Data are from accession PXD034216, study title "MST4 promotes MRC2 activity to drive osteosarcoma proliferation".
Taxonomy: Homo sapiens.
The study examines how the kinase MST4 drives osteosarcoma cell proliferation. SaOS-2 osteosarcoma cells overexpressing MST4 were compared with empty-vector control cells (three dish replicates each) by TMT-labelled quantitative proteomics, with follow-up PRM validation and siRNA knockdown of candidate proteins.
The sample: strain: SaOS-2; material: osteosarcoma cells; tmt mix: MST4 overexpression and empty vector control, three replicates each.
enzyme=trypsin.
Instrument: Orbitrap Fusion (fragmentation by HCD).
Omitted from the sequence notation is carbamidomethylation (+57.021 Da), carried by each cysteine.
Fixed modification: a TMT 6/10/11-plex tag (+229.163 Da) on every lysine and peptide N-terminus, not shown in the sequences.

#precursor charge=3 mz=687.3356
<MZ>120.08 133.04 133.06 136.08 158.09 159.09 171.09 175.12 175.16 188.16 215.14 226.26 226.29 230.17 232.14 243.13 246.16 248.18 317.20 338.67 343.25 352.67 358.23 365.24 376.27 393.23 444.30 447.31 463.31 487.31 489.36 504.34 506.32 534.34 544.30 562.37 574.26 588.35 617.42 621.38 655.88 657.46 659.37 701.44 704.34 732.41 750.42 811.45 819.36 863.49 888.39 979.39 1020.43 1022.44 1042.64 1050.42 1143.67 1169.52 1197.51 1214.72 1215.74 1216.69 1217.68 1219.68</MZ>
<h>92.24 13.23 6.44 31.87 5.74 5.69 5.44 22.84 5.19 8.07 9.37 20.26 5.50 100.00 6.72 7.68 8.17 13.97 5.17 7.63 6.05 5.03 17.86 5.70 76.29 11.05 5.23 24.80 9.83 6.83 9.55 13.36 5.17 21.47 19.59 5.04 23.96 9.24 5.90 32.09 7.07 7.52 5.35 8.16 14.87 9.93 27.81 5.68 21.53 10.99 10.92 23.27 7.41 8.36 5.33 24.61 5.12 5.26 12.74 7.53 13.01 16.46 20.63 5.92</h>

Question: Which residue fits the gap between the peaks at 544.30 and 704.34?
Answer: The gap amounts to 160.04; the matching residue is cysteine (C) with carbamidomethylation at residue mass 160.03.

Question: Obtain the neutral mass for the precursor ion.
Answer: From (m/z − 1.00728) × 3 we get 2058.985 Da.

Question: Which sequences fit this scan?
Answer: QWCN[Deamidated]CAFLESSAK, probability 99%

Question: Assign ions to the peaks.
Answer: [(376.27, "y1 +K"), (447.31, "y2 +A"), (534.34, "y3 +S"), (621.38, "y4 +S"), (750.42, "y5 +E"), (863.49, "y6 +L"), (358.23, "b1 +Q"), (544.30, "b2 +W"), (704.34, "b3 +C"), (819.36, "b4 +N[Deamidated]"), (979.39, "b5 +C"), (1050.42, "b6 +A"), (1197.51, "b7 +F"), (732.41, "y5-H2O"), (1022.44, "a6"), (215.14, "int. LE-CO"), (243.13, "int. LE"), (120.08, "immonium F"), (133.04, "immonium C(cam)"), (159.09, "immonium W"), (230.17, "whole tag")]

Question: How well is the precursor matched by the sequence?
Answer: Using the theoretical m/z of 687.3376, one obtains an error of -2.9 ppm.

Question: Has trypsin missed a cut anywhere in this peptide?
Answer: No site was missed.

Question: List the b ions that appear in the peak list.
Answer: b1, b2, b3, b4, b5, b6 and b7.

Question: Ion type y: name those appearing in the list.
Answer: y1, y2, y3, y4, y5 and y6.